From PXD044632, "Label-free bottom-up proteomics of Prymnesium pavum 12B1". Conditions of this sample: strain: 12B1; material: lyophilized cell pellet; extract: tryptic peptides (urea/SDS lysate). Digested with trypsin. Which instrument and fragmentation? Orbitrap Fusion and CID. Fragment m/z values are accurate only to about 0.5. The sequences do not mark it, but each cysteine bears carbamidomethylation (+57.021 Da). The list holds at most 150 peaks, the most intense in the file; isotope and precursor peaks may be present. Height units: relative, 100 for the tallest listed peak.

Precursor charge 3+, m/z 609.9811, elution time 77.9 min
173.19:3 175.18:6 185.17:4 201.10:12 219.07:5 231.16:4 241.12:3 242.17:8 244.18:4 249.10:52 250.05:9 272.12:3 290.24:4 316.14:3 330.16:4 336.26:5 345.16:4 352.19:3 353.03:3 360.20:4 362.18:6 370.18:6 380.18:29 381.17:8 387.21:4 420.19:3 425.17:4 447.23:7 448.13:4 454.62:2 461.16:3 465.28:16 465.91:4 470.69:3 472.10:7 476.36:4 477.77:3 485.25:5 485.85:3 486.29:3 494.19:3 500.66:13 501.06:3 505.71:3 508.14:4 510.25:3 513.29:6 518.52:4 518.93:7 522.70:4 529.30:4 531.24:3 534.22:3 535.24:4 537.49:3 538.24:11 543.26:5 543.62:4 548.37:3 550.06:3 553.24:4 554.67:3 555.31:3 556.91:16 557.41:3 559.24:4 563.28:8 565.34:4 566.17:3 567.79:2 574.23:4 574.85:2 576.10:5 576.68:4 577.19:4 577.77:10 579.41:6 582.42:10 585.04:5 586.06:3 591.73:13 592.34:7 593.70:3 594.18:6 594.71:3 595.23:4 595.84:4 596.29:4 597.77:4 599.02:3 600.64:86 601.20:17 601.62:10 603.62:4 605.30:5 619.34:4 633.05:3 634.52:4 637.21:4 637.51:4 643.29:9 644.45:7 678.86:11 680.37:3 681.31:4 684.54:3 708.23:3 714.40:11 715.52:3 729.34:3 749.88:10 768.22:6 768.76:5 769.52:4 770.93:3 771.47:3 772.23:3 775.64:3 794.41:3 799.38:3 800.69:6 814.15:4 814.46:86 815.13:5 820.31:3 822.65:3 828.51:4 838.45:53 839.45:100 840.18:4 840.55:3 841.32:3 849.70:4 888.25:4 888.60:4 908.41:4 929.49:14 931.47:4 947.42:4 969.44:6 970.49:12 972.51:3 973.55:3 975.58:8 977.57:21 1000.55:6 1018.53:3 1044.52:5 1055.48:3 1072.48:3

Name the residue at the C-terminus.
R (arginine).

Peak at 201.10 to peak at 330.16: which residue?
The gap comes to 129.06. The residue that fits is glutamate (E), residue mass 129.04.

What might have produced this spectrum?
TVEAAAQLRDPIDAAMR - 99%

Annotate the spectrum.
175.18 [y1]; 201.10 [b2]; 330.16 [b3]; 500.66 [y14+++]; 543.26 [b6]; 563.28 [y5]; 643.29 [y11++ or a7]; 678.86 [y12++]; 714.40 [y13++]; 749.88 [y14++]; 814.46 [y15++]; 1044.52 [y9]; 1055.48 [b10]

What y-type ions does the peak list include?
y1, y5, y9, y12, y13, y14 and y15.

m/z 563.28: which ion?
The peak at m/z 563.28 is the ion y5, which here means the last 5 residues (DAAMR), charge 1+.